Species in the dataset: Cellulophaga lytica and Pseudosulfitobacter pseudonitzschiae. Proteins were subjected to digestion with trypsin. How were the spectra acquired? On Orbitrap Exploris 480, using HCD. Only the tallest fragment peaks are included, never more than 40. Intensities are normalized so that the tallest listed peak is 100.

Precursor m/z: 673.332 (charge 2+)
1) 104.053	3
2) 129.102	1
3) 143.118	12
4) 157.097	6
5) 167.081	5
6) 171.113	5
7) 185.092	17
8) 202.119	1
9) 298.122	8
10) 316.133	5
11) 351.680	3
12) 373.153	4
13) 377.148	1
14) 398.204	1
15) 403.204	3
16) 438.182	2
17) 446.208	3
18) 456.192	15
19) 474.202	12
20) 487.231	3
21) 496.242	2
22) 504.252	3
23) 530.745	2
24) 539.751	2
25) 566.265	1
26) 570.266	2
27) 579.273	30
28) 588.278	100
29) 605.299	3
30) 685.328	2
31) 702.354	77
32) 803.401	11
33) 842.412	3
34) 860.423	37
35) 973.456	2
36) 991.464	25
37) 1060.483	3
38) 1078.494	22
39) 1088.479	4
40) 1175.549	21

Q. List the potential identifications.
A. AVPSMGTPTTGGNR
Chance of being right: 0.99

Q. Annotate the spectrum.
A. y4 (403.204), y5 (504.252), y6 (605.299), y7 (702.354), y7²⁺ (351.680), y8 (803.401), y9 (860.423), y10 (991.464), y11 (1078.494), y11²⁺ (539.751), y12 (1175.549), y12²⁺ (588.278), b2 (171.113), b9 (842.412), y5-NH3 (487.231), y7-NH3 (685.328), y10-H2O (973.456), y11-H2O (1060.483), y11-H2O²⁺ (530.745), y12-H2O²⁺ (579.273), a2 (143.118), internal-PS-CO (157.097), internal-PS-H2O (167.081), internal-PS (185.092), internal-PSM-H2O (298.122), internal-PSM (316.133), internal-PSMG (373.153), internal-SMGT (377.148), internal-PSMGT (474.202), M immonium (104.053)

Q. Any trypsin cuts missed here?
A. The peptide contains none.